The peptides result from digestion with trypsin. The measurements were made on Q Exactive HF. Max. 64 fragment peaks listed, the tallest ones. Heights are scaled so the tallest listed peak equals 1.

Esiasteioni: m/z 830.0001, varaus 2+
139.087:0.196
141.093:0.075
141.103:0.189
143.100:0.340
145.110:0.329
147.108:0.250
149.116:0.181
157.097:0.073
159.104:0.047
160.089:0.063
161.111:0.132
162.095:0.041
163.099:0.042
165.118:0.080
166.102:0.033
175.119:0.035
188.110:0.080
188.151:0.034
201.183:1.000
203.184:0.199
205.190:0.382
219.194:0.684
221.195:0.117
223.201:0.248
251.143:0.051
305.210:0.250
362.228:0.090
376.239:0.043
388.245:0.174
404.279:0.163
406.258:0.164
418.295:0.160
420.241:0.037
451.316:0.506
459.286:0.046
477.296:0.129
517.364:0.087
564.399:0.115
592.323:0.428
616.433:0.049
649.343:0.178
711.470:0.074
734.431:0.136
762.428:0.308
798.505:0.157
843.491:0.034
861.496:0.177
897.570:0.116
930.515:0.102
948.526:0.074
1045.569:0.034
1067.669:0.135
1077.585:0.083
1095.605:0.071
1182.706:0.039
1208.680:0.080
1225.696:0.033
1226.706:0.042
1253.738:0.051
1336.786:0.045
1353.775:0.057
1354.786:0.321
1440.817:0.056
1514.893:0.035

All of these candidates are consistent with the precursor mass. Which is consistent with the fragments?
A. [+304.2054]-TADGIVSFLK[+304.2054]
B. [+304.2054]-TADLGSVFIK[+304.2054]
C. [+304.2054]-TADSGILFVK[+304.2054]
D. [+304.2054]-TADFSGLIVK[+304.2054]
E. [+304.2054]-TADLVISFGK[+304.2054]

A
Matched fragment ions of the b and y series: 17 for A, 14 for B, 8 for C, 8 for D and 8 for E.

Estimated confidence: very high, 99%
Interpreted peaks:
* 451.316 = y1
* 592.323 = b3
* 762.428 = b5
* 305.210 = tag ion
* 649.343 = b4
* 861.496 = b6
* 406.258 = b1
* 798.505 = y4
* 734.431 = a5
* 1067.669 = y7
* 477.296 = b2
* 897.570 = y5
* 564.399 = y2
* 930.515 = b7-H2O
* 1077.585 = b8-H2O
* 1208.680 = b9
* 711.470 = y3
* 948.526 = b7
* 1095.605 = b8
* 1253.738 = y9
* 459.286 = b2-H2O
* 1182.706 = y8
* 843.491 = b6-H2O